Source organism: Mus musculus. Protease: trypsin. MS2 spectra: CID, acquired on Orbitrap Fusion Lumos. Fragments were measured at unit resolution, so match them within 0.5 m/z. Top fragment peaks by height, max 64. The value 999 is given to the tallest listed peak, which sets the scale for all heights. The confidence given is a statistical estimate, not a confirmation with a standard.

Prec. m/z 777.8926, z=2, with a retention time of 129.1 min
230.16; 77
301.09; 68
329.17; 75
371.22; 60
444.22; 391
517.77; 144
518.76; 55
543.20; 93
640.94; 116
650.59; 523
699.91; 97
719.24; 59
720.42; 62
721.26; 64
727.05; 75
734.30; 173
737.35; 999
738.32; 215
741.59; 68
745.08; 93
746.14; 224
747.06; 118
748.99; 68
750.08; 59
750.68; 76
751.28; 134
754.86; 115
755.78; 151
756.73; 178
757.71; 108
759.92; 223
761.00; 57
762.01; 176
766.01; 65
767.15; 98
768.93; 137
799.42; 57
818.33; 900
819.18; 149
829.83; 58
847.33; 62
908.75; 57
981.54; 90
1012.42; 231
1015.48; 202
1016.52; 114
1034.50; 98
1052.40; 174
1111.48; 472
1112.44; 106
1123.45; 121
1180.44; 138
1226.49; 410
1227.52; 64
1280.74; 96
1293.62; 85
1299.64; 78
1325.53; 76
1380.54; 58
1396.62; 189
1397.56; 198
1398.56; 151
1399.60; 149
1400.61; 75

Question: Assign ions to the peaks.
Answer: a1 at 301.09; b1 at 329.17; b2 at 444.22; b3 at 543.20; y7-18 at 719.24; y7-17 at 720.42; y7 at 737.35; y7+i at 738.32; precursor-18^2 at 768.93; b5 at 818.33; b5+i at 819.18; b6 at 981.54; y9 at 1012.42; b7-18 at 1034.50; b7 at 1052.40; y10 at 1111.48; y10+i at 1112.44; b8 at 1123.45; b9 at 1180.44; y11 at 1226.49; y11+i at 1227.52; b10 at 1293.62; b11 at 1380.54

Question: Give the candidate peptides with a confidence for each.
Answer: [TMT6plex]-VDVC[Carbamidomethyl]DYAAGLSR
Confidence: secure